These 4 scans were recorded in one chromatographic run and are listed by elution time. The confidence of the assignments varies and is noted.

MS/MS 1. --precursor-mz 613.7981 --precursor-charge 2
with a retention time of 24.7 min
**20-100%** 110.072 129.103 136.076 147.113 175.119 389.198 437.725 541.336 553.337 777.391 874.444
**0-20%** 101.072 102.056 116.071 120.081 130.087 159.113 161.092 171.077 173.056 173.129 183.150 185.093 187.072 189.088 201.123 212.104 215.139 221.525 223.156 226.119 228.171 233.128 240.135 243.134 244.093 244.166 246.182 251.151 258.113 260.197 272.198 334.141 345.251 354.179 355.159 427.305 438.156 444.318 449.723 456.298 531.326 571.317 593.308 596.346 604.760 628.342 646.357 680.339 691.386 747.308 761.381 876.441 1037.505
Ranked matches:
* (+42.01)-FYPSSEEVVK: very likely, 90%
Mods: acetylation on the N-terminus | Molecular formula: C57H83N11O19 | Backbone bonds with an ion: 6 of 9
Fragment matches: Imm-E at 102.06, Imm-F at 120.08, y1-18 at 129.10, y1-17 at 130.09, Imm-Y at 136.08, y1 at 147.11, int(PS) at 185.09, y2 at 246.18, y3 at 345.25, y7^2+ at 389.20, y8^2+ at 437.73, y7 at 777.39, y8 at 874.44, y9 at 1037.51

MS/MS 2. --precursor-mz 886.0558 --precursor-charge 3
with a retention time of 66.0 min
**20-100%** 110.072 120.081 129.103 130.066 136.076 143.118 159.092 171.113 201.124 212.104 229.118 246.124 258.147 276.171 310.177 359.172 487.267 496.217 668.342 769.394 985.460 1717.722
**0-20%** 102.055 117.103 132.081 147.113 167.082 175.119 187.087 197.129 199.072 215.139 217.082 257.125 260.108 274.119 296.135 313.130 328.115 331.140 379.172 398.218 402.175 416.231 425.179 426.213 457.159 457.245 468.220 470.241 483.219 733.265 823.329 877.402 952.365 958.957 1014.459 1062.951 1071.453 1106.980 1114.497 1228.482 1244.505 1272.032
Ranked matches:
* LGSWAETGHPDDEFESETPNFKY: near certain, 99%
Mods: none | Molecular formula: C119H162N28O42 | Backbone bonds with an ion: 12 of 22
Fragment matches: Imm-E at 102.06, Imm-H at 110.07, Imm-F at 120.08, Imm-Y at 136.08, a2 at 143.12, Imm-W at 159.09, b2 at 171.11, int(ES-18) at 199.07, int(PN) at 212.10, int(ES) at 217.08, int(SW-28) at 246.12, b3 at 258.15, int(SW) at 274.12, int(FK) at 276.17, int(TGH) at 296.14, y2 at 310.18, int(GSW-18) at 313.13, int(PDD) at 328.12, int(GSW) at 331.14, int(PNF) at 359.17, int(GSWA) at 402.18, int(ETGH) at 425.18, b4-18 at 426.21, int(PDDE) at 457.16, y3 at 457.25, int(PNFK) at 487.27, y5 at 668.34, int(PDDEFE) at 733.27, y6 at 769.39, y8 at 985.46, y18-17^2+ at 1062.95, y18^2+ at 1071.45, y19^2+ at 1106.98, y9 at 1114.50, y22^2+ at 1272.03, y14 at 1717.72

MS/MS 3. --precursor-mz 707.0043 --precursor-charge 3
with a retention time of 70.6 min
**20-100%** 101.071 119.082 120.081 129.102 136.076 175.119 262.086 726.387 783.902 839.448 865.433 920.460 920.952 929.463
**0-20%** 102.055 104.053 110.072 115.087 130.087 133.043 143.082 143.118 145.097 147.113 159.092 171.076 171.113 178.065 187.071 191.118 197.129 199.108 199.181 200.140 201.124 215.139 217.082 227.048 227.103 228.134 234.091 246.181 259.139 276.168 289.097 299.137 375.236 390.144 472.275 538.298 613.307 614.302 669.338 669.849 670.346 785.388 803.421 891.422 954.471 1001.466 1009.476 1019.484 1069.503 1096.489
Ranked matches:
* TC(+57.02)QYDLLRDDGLMYVTR: near certain, 99%
Mods: carbamidomethylation on C2 | Molecular formula: C90H143N25O30S2 | Backbone bonds with an ion: 15 of 16
Fragment matches: Imm-Q at 101.07, Imm-M at 104.05, Imm-C(cam) at 133.04, Imm-Y at 136.08, int(GL-28) at 143.12, int(GL) at 171.11, y1 at 175.12, int(VT) at 201.12, a2 at 234.09, y2-17 at 259.14, b2 at 262.09, y2 at 276.17, int(C(+57.02)Q) at 289.10, y3 at 375.24, b3 at 390.14, y4 at 538.30, y10^2+ at 613.31, y5 at 669.34, y11^2+ at 669.85, y11^2+ M+1 at 670.35, y12^2+ at 726.39, y13^2+ at 783.90, y7 at 839.45, y14^2+ at 865.43, y15-18^2+ at 920.46, y15-17^2+ at 920.95, y15^2+ at 929.46, y8 at 954.47, y16^2+ at 1009.48, y9 at 1069.50

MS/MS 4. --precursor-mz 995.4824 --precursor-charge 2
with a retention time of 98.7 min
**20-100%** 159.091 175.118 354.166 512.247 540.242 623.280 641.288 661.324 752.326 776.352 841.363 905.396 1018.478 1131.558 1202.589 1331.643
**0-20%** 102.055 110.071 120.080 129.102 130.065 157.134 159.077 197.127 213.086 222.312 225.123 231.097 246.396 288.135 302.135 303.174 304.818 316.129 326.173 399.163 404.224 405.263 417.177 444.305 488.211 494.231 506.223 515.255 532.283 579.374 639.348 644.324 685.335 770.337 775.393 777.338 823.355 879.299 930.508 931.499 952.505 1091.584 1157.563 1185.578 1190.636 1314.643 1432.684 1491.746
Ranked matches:
* QLEWTEAILEDEQTQR picked at isotope +1: likely, 75%
* Q(+0.98)LEWTEAILEDEQTQR: long shot, 15%
Fragment matches for the first candidate: Imm-E at 102.06, Imm-W at 159.09, y1 at 175.12, int(TE-18) at 213.09, b2-17 at 225.12, int(TE) at 231.10, int(WT) at 288.14, int(TEA) at 302.14, y2 at 303.17, int(EW) at 316.13, b3-17 at 354.17, int(EWT-18) at 399.16, y3 at 404.22, int(EWT) at 417.18, int(WTEA) at 488.21, y4-17 at 515.26, y4 at 532.28, b4-17 at 540.24, b5-17 at 641.29, y5 at 661.32, b6-17 at 770.34, y6 at 776.35, b7-17 at 841.36, y7 at 905.40, y8 at 1018.48, y9 at 1131.56, y10-17 at 1185.58, y10 at 1202.59, y11 at 1331.64, y12 at 1432.68

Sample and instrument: The specimen is from Homo sapiens. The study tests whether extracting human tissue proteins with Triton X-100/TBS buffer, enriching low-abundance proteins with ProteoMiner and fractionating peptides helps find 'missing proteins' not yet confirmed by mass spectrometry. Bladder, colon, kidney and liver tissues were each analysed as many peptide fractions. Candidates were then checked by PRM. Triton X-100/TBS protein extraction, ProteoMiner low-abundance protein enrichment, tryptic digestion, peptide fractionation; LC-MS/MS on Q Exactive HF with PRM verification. The sample: material: liver tissue; method: LC-MS/MS, Q Exactive HF. Fragmentation method: HCD.